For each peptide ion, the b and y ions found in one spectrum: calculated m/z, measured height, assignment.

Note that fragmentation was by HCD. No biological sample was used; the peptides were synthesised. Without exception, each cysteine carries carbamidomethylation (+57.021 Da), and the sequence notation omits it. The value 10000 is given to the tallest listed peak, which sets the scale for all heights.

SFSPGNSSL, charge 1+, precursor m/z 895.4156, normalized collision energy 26
420.209/200 <y4>
574.283/10000 <y6>
590.257/400 <b6>
661.315/3899 <y7>
677.289/500 <b7>
764.321/300 <b8>

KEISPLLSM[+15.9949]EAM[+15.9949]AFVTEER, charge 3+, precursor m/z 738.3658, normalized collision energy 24
175.119/1666 <y1>
304.162/1666 <y2>
371.229/2222 <b3>
433.204/1666 <y3>
458.261/3333 <b4>
499.734/1666 <y8++>
508.278/555 <b9++>
534.252/7778 <y4>
535.253/2222 <y9++>
572.800/3333 <b10++>
608.318/2222 <b11++>
633.320/7778 <y5>
668.398/3333 <b6>
673.292/1111 <y11++>
681.836/2778 <b12++>
716.808/2222 <y12++>
717.354/10000 <b13++>
773.350/555 <y13++>
780.389/7778 <y6>
790.889/1666 <b14++>
851.426/7222 <y7>
868.514/1666 <b8>
878.418/1666 <y15++>
921.934/1111 <y16++>
998.461/5557 <y8>
1015.549/555 <b9>
1069.498/1666 <y9>
1144.592/1111 <b10>
1198.541/1111 <y10>
1215.629/555 <b11>

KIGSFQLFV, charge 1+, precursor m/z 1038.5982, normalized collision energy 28
242.186/200 <b2>
265.155/200 <y2>
299.208/200 <b3>
378.239/200 <y3>
386.240/600 <b4>
506.297/300 <y4>
653.366/200 <y5>
661.367/4600 <b6>
774.451/10000 <b7>
797.419/400 <y7>
910.503/600 <y8>
921.519/8599 <b8>

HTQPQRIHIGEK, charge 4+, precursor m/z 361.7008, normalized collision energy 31
147.113/5498 <y1>
167.092/200 <y3++>
195.111/200 <y5+++>
223.634/900 <y4++>
239.114/3501 <b2>
276.155/1000 <y2>
292.164/500 <y5++>
333.177/10000 <y3>
333.514/800 <b8+++>
359.877/900 <y9+++>
367.172/1200 <b3>
371.209/200 <b9+++>
374.696/5698 <b6++>
390.216/700 <b10+++>
426.756/500 <y7++>
431.238/3000 <b7++>
433.230/600 <b11+++>
446.261/3000 <y4>
499.768/5400 <b8++>
539.312/3701 <y9++>
583.320/700 <y5>
696.404/500 <y6>
748.385/300 <b6>
861.469/1200 <b7>

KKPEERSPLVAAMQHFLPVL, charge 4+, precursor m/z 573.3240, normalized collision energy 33
129.102/3000 <b2++>
132.102/7598 <y1>
231.170/300 <y2>
257.197/2200 <b2>
328.223/1300 <y3>
355.873/100 <b9+++>
388.896/100 <b10+++>
412.575/100 <b11+++>
483.293/100 <b4>
522.620/200 <b14+++>
533.306/800 <b9++>
568.307/7798 <b15+++>
582.840/1000 <b10++>
612.335/700 <b5>
617.330/10000 <b16+++>
653.878/900 <b12++>
655.024/7798 <b17+++>
687.375/600 <b18+++>
719.398/600 <b13++>
720.398/600 <b19+++>
721.398/100 <y19+++>
783.427/3601 <b14++>
851.956/1500 <b15++>
925.491/600 <b16++>
982.033/1100 <b17++>

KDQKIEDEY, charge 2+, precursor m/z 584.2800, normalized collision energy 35
182.081/10000 <y1>
244.129/1412 <b2>
311.124/353 <y2>
371.708/471 <b6++>
372.188/1883 <b3>
426.151/353 <y3>
429.222/1765 <b7++>
462.719/235 <y7++>
493.743/1412 <b8++>
500.283/1529 <b4>
613.367/824 <b5>
668.277/235 <y5>
742.409/1176 <b6>
796.372/353 <y6>
857.436/941 <b7>
924.431/353 <y7>
986.479/1176 <b8>
1039.458/588 <y8>

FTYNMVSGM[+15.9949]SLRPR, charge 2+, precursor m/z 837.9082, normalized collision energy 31
175.119/4363 <y1>
249.123/3818 <b2>
272.172/10000 <y2>
412.187/909 <b3>
428.273/1091 <y3>
526.230/3999 <b4>
541.357/1091 <y4>
628.389/1818 <y5>
632.318/1091 <y11++>
657.270/4727 <b5>
713.850/2910 <y12++>
756.339/2000 <b6>
764.374/3455 <y13++>
832.446/1273 <y7>
919.478/3455 <y8>
1018.546/2000 <y9>
1263.630/909 <y11>
1403.645/2181 <b12>

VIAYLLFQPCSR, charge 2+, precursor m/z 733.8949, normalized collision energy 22
175.119/200 <y1>
213.160/2000 <b2>
262.151/200 <y2>
284.197/2300 <b3>
422.182/100 <y3>
447.260/2900 <b4>
454.226/100 <y7++>
510.768/200 <y8++>
519.234/10000 <y4>
560.344/4399 <b5>
592.300/1000 <y9++>
627.819/1200 <y10++>
647.293/5098 <y5>
673.428/3799 <b6>
684.361/100 <y11++>
794.361/9302 <y6>
820.497/2300 <b7>
907.445/7300 <y7>
948.555/3201 <b8>
1020.530/3799 <y8>
1183.593/1700 <y9>
1254.630/3000 <y10>